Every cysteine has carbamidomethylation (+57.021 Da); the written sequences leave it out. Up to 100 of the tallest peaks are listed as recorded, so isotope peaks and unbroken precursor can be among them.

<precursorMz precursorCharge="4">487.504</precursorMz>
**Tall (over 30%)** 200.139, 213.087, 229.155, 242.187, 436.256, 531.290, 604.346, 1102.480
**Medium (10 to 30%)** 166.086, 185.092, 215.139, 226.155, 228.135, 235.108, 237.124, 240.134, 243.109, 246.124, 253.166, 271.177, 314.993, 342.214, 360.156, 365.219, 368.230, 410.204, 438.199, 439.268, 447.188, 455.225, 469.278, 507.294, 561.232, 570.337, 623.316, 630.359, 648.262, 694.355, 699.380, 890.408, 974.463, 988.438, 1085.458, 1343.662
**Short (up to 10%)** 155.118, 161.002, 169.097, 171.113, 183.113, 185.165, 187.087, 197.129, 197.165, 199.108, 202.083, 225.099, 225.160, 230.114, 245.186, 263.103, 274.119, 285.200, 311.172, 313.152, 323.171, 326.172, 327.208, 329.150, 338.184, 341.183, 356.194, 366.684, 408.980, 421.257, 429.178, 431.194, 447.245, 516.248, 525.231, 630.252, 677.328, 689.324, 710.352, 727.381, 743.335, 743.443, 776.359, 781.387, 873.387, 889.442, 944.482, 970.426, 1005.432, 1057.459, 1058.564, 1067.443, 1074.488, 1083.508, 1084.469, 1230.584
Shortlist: {"LKPDFSNSPKDNPAAKAF": "highly likely, 90%"}
Chemical formula: C88H135N23O27
Calculated mass: 1945.9898 Da
Explained intensity: 34%
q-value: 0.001
Peptide ends: one end was not made by the enzyme
Matched peaks:
436.256: y4
604.346: y6
242.187: b2
271.177: int. AAK
365.219: y3
1343.662: b12
166.086: y1
360.156: int. PDF
507.294: y5
237.124: y2
342.214: int. AAKA
240.134: int. PAA
455.225: int. PKDN
648.262: int. PDFSNS
368.230: int. PAAK
447.188: int. PDFS
439.268: int. PAAKA
561.232: int. PDFSN
623.316: int. PKDNPA
1058.564: y10
944.482: y9-NH3
889.442: b8
341.183: int. KPD
225.160: b2-NH3
183.113: y3++

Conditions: This sample is of Caenorhabditis elegans origin. The study asks whether the disordered C-terminal domain of the synaptonemal complex protein SYP-4 carries phosphorylation sites that regulate meiotic crossovers in C. elegans. HA-tagged SYP-4 was immunoprecipitated from meiotic nuclei of synchronised young adults (three biological replicates; two trypsin-digested, one chymotrypsin-digested) and analysed for phosphosites. There are no treatment or genotype comparisons. Sample conditions: strain: syp-4::ha(ie29); gfp::cosa-1(meIs8); genotype: HA-tagged SYP-4, GFP-tagged COSA-1; material: meiotic nuclei from germline; time: young adult (48 hours after L1); medium: peptone-enriched nematode growth medium with E. coli OP50; treatment: bait: anti-HA antibody (SYP-4::HA); extract: anti-HA immunoprecipitation, in-gel digestion. Proteins were subjected to digestion with chymotrypsin.